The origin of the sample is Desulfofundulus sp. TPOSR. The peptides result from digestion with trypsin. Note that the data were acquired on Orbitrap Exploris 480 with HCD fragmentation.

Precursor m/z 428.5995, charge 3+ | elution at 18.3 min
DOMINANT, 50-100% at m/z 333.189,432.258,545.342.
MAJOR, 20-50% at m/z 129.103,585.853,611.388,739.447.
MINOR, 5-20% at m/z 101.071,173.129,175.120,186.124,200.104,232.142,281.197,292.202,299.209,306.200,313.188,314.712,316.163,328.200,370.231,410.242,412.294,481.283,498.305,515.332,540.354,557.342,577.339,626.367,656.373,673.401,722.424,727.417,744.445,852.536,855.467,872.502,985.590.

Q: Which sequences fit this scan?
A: LGKLQAQLVTGR
Conf.: 99%

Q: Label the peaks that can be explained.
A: [(101.071, "immonium Q"), (175.120, "y1"), (186.124, "int GK"), (200.104, "int QA"), (232.142, "y2"), (281.197, "b3-H2O"), (299.209, "b3"), (306.200, "b6(2+)"), (313.188, "int LQA"), (316.163, "y3-NH3"), (328.200, "y6-H2O(2+)"), (333.189, "y3"), (370.231, "b7(2+)"), (412.294, "b4"), (432.258, "y4"), (540.354, "b5"), (545.342, "y5"), (557.342, "y10(2+)"), (577.339, "y11-NH3(2+)"), (585.853, "y11(2+)"), (611.388, "b6"), (656.373, "y6-NH3"), (673.401, "y6"), (722.424, "b7-NH3"), (727.417, "y7-NH3"), (739.447, "b7"), (744.445, "y7"), (852.536, "b8"), (855.467, "y8-NH3"), (872.502, "y8"), (985.590, "y9")]